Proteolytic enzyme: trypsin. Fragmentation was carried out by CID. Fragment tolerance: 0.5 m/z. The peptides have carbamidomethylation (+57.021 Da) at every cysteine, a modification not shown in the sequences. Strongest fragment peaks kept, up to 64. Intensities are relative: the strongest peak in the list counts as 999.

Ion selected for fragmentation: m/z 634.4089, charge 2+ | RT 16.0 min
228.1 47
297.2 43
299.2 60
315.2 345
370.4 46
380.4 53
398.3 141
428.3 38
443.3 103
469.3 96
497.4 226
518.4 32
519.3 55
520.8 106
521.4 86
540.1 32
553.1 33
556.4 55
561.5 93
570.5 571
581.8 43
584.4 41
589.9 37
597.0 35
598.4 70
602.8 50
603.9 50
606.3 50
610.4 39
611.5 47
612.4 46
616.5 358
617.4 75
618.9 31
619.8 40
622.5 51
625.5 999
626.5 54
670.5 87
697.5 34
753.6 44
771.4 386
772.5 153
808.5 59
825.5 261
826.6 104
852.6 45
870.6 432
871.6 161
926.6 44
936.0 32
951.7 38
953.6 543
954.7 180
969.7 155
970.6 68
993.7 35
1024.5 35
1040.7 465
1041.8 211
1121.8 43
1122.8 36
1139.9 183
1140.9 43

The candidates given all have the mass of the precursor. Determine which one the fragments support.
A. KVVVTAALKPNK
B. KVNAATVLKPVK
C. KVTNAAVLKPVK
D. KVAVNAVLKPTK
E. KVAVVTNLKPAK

E, sequence KVAVVTNLKPAK. A count of matched b and y ions gives 9 for A, 10 for B, 10 for C, 11 for D and 20 for E.

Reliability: firm
Annotated peaks: 315.2 [y3]; 443.3 [y4]; 556.4 [y5]; 670.5 [y6]; 771.4 [y7]; 870.6 [y8]; 969.7 [y9]; 1040.7 [y10]; 520.8 [y10++]; 1139.9 [y11]; 570.5 [y11++]; 228.1 [b2]; 299.2 [b3]; 398.3 [b4]; 497.4 [b5]; 598.4 [b6]; 825.5 [b8]; 953.6 [b9]; 297.2 [y3-H2O]; 852.6 [y8-H2O]; 951.7 [y9-H2O]; 380.4 [b4-H2O]; 808.5 [b8-NH3]; 469.3 [a5]; 561.5 [b11++ or y11-H2O++]; 625.5 [precursor-H2O++]; 772.5 [y7 M+1]; 826.6 [b8 M+1]; 871.6 [y8 M+1]; 954.7 [b9 M+1]; 970.6 [y9 M+1]; 1041.8 [y10 M+1]; 1140.9 [y11 M+1]